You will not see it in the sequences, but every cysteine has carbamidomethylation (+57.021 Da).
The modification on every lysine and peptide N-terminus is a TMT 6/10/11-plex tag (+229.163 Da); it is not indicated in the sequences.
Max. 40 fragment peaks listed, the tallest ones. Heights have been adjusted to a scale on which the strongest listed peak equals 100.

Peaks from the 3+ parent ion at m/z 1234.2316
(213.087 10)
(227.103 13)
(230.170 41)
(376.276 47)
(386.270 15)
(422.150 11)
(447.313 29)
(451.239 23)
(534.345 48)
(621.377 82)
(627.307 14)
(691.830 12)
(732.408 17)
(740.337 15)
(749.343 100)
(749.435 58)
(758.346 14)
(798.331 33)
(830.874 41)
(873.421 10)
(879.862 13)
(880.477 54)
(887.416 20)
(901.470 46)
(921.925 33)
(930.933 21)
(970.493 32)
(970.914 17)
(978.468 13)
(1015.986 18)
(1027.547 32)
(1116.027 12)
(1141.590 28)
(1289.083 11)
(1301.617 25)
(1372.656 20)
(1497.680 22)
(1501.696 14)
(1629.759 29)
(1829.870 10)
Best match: RGTGAGGDS[+79.9663]GPEEDYLSLGAEACNFMQSSAK (prob. 99%)
Modifications: phosphorylation on S9
Molecular formula: C145[13C]8H241N40[15N]2O58PS2
Theoretical neutral mass: 3699.6588 Da
Error: +3.8 ppm
Share of listed intensity explained: 90%
Cleavages seen: 17 of 30
Order taken from the database: G2-D8, S9-D14, S17-L18, G19-A20
Labelled peaks:
(213.087 10) ?
(227.103 13) PE internal
(230.170 41) intact tag
(376.276 47) y1
(386.270 15) b1
(422.150 11) CNF internal
(447.313 29) y2
(451.239 23) b8++
(534.345 48) y3
(621.377 82) y4
(627.307 14) b12-H3PO4++
(691.830 12) b13-H3PO4++
(732.408 17) y5-NH3
(740.337 15) ?
(749.343 100) b14-H3PO4++
(749.435 58) y5
(758.346 14) ?
(798.331 33) b14++
(830.874 41) b15-H3PO4++
(873.421 10) ?
(879.862 13) b15++
(880.477 54) y6
(887.416 20) b16-H3PO4++
(901.470 46) b8
(921.925 33) ?
(930.933 21) b17-H3PO4++
(970.493 32) b9-H3PO4
(970.914 17) b17-H2O++
(978.468 13) ?
(1015.986 18) b19-H3PO4++
(1027.547 32) y7
(1116.027 12) b21-H3PO4++
(1141.590 28) y8
(1289.083 11) ?
(1301.617 25) y9
(1372.656 20) y10
(1497.680 22) b14-H3PO4
(1501.696 14) y11
(1629.759 29) y13
(1829.870 10) y15

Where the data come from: The biological source of the sample is Rattus norvegicus. Experimental condition: strain: INS-1E; material: cell lysate; medium: Krebs-Ringer bicarbonate HEPES buffer; extract: TiO2 phosphopeptide-enriched; multiplexed conditions: high glucose 16.7 mM and low glucose 2.5 mM at 5, 30 and 60 min. The proteins had been digested by trypsin. The instrument in this experiment was LTQ Orbitrap Elite.